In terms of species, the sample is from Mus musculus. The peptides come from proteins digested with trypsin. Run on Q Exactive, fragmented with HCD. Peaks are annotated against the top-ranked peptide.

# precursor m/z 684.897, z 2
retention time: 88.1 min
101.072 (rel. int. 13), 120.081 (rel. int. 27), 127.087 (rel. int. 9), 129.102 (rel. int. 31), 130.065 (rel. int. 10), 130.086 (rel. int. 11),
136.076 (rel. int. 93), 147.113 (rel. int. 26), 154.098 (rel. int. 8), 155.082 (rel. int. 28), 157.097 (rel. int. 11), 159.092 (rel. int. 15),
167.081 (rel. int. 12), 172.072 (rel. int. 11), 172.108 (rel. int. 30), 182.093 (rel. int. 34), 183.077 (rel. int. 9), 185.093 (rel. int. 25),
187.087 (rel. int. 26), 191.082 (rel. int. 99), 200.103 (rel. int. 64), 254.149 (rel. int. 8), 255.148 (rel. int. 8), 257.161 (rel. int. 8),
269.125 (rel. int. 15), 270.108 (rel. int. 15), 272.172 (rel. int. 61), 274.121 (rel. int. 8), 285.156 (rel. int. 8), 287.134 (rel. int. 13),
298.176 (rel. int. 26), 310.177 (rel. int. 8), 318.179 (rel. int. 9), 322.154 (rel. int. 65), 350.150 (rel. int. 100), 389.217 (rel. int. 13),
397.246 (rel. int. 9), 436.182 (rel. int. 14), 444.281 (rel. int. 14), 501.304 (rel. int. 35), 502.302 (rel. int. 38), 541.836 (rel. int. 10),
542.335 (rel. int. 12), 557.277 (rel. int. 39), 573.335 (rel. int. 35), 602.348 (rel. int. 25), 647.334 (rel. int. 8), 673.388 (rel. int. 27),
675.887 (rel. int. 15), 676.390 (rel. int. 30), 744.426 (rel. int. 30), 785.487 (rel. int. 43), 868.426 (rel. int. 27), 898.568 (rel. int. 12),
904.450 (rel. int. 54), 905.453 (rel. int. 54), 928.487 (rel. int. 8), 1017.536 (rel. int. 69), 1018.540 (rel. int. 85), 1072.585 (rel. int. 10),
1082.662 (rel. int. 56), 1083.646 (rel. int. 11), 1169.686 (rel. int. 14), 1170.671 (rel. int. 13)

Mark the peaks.
101.072 -> a1+ | 129.102 -> y1-H2O+ | 130.086 -> y1-NH3+ | 147.113 -> y1+ | 172.108 -> a2+ | 182.093 -> b2-H2O+ | 183.077 -> b2-NH3+ | 200.103 -> b2+ | 269.125 -> b3-H2O+ | 270.108 -> b3-NH3+ | 287.134 -> b3+ | 298.176 -> int PSI | 318.179 -> y3+ | 389.217 -> y4+ | 397.246 -> int PSIV | 502.302 -> y5+ | 541.836 -> y11++ | 542.335 -> y11++ iso1 | 573.335 -> y6+ | 675.887 -> precursor-H2O++ | 676.390 -> precursor-NH3++ | 785.487 -> y8+ | 898.568 -> y9+ | 1082.662 -> y11+ | 1169.686 -> y12+

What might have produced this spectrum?
QASPSIVIALAGNK
Probability: 99%

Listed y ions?
y1, y3, y4, y5, y6, y8, y9, y11 and y12.

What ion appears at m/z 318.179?
m/z 318.179 is identified as y3+, representing the last 3 residues (GNK), charge 1+.

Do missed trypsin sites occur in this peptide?
Zero.